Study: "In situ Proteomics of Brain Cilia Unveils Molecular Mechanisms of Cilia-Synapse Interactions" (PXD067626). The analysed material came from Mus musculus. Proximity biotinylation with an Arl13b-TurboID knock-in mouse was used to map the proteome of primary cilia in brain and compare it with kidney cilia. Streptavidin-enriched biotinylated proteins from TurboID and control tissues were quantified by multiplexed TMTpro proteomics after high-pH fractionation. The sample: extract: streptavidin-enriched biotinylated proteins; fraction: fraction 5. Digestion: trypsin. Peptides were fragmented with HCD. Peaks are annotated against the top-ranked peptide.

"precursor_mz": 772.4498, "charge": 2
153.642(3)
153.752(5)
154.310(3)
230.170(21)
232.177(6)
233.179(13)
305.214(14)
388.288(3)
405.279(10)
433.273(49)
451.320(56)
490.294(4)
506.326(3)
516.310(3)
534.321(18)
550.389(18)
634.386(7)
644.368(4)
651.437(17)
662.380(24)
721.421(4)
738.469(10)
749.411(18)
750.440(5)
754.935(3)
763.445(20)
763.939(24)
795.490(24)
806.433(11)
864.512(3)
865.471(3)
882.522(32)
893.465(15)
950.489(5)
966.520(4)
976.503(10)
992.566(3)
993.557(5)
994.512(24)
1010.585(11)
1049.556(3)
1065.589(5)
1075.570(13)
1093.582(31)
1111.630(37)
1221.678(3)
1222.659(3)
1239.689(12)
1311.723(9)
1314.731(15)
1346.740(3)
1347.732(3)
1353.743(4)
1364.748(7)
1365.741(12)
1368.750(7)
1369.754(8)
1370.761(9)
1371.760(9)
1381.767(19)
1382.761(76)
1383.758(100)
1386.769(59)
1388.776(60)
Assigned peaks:
451.320 → y1+ +K(tmtpro)
550.389 → y2+ +V
651.437 → y3+ +T
738.469 → y4+ +S
795.490 → y5+ +G
882.522 → y6+ +S
1010.585 → y7+ +Q
1111.630 → y8+ +T
433.273 → b1+ +(tmtpro)-Q
534.321 → b2+ +T
662.380 → b3+ +Q
749.411 → b4+ +S
806.433 → b5+ +G
893.465 → b6+ +S
994.512 → b7+ +T
1093.582 → b8+ +V
864.512 → y6-H2O+
992.566 → y7-H2O+
993.557 → y7-NH3+
516.310 → b2-H2O+
644.368 → b3-H2O+
976.503 → b7-H2O+
1075.570 → b8-H2O+
405.279 → a1+
506.326 → a2+
634.386 → a3+
721.421 → a4+
865.471 → a6+
966.520 → a7+
1065.589 → a8+
763.445 → precursor-H2O++
763.939 → precursor-NH3++
305.214 → intact tag
Possible peptides: {"(tmtpro)-QTQSGSTVK(tmtpro)": 0.99}
Precursor mass error: -0.8 ppm; Backbone bonds with an ion: 8 of 8; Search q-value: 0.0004; Protein: Protease 1 (P15636); Species: Achromobacter lyticus; Specificity: one end was not made by the enzyme